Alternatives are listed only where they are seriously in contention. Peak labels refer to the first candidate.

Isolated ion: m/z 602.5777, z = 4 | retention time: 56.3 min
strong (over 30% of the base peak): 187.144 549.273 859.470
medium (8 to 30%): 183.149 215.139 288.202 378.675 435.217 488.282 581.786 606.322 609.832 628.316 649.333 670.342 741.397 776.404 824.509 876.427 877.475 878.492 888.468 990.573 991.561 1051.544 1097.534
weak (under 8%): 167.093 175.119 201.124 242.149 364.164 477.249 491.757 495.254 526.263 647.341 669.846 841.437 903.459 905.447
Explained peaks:
364.164 → y3
477.249 → y4
649.333 → y6
859.470 → y8
378.675 → b6++
435.217 → b7++
491.757 → b8++
1097.534 → b9
549.273 → b9++
669.846 → b11++
187.144 → internal-IT-CO
215.139 → internal-IT
242.149 → internal-LQ
670.342 → b11++ M+1
Peptide: HPPH[+57.0215]TELLDLQPLPITALGC[+57.0215]K (confidence 20%) / H[+57.0215]PPHTELLDLQPLPITALGC[+57.0215]K (confidence 20%) / [+57.0215]-HPPHTELLDLQPLPITALGC[+57.0215]K (confidence 20%) / HPPHTE[+57.0215]LLDLQPLPITALGC[+57.0215]K (confidence 5%) / anything else (confidence 35%)

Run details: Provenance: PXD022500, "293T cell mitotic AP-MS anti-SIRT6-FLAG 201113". In terms of species, the sample is from Homo sapiens. Sample conditions: strain: HEK293T; material: cells; treatment: paclitaxel (mitotic arrest); time: mitosis; medium: DMEM with 10% fetal bovine serum; extract: anti-FLAG immunoprecipitation, in-gel digest. The digestion used trypsin. Acquisition: HCD on Q Exactive HF.